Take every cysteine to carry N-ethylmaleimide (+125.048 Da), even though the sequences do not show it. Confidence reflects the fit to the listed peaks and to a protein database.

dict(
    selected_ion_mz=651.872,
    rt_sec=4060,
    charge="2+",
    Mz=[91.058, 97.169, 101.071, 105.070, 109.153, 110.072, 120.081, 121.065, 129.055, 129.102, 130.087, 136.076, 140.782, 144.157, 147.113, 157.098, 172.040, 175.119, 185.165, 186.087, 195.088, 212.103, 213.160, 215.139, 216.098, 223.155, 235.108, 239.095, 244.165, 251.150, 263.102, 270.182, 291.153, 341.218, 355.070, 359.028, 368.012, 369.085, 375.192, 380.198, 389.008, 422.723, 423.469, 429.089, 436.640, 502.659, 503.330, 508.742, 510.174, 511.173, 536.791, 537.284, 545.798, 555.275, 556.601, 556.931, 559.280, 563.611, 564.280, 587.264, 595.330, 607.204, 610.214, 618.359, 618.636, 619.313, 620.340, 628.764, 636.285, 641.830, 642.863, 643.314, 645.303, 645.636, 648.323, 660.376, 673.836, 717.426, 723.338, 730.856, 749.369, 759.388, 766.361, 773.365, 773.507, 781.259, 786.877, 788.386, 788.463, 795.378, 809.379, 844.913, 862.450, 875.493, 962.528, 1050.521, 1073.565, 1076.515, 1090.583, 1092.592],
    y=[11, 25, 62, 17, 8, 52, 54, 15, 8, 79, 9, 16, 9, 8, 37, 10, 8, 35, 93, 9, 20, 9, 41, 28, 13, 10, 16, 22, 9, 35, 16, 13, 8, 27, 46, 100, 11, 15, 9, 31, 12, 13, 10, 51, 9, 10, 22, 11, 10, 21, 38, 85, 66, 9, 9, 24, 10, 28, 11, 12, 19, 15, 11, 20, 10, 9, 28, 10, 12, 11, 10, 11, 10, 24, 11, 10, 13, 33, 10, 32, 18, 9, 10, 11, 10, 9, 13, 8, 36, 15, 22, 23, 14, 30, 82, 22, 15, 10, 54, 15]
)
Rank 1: LVQSSAVDSLRK (very high, 99%)
PTMs: none | Explained intensity: 38% | Bonds covered: 9 of 11 | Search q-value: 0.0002 | Source protein: Neuropathy target esterase sws (sws, Q9U969) | Position in protein: 470-481 | Organism: Drosophila melanogaster | Residues whose order the peaks leave open: S9-R11
Peak annotations: y1 at 147.113 | y4 at 503.330 | y5 at 618.359 | y6 at 717.426 | y7 at 788.463 | y8 at 875.493 | y9 at 962.528 | y10 at 1090.583 | y10++ at 545.798 | y11++ at 595.330 | b2 at 213.160 | b3 at 341.218 | y1-H2O at 129.102 | y1-NH3 at 130.087 | y10-NH3 at 1073.565 | y10-H2O++ at 536.791 | y10-NH3++ at 537.284 | a2 at 185.165 | parent-H2O++ at 642.863 | immonium Q at 101.071

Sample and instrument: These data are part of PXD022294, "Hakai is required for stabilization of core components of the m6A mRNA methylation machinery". The sample derives from Drosophila melanogaster. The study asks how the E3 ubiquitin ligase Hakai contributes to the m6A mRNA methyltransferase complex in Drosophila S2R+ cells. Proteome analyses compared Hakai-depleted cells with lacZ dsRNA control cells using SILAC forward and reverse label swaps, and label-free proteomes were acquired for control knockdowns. Conditions of this sample: strain: S2R+; material: cells; genotype: control knockdown (lacZ dsRNA). Digest: trypsin. How were the spectra acquired? On Q Exactive Plus, using HCD.